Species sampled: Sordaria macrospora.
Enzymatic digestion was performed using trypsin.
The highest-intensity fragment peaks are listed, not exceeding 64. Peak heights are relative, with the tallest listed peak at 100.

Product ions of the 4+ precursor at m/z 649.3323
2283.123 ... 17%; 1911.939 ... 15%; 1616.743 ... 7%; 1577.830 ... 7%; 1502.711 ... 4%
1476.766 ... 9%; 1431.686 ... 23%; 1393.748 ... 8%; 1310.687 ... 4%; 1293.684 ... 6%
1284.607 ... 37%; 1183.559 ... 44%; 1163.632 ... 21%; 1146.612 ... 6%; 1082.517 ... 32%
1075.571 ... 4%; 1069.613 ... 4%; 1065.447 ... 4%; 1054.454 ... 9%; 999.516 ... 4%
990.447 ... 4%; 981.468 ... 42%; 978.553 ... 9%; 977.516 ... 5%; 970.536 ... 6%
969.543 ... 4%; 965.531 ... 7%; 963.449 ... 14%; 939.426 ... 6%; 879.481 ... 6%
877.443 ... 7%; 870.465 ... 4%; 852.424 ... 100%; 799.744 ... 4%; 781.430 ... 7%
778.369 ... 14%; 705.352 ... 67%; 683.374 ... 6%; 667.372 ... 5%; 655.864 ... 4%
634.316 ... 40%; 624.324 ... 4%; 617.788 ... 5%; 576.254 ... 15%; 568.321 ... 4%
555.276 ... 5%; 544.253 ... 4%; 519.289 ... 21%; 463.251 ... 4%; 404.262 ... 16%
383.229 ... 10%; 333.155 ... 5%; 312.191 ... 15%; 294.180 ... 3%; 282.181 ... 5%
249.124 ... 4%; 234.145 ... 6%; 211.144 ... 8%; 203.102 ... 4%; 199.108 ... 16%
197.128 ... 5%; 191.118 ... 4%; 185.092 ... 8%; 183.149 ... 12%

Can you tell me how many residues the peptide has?
24 residues.

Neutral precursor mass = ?
Neutral mass: 2593.300 Da; formula: (m/z − 1.00728) × 4.

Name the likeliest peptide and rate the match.
TPLAGDKPVVNAFTTTEFADDTKR
Chance of being right: 99%

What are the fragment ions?
404.262,y3
519.289,y4
634.316,y5
705.352,y6
852.424,y7
981.468,y8
1082.517,y9
1183.559,y10
1284.607,y11
1431.686,y12
1502.711,y13
1616.743,y14
1911.939,y17
2283.123,y21
199.108,b2
312.191,b3
383.229,b4
555.276,b6
683.374,b7
879.481,b9
978.553,b10
1163.632,b12
655.864,b13^2
963.449,y8-H2O
294.180,b3-H2O
1075.571,b11-NH3
1146.612,b12-NH3
1293.684,b13-NH3
1393.748,b14-H2O
183.149,internal PL-CO
185.092,internal TT-H2O
197.128,internal PV
203.102,internal TT
211.144,internal PL
249.124,internal FT
282.181,internal PLA
333.155,internal NAF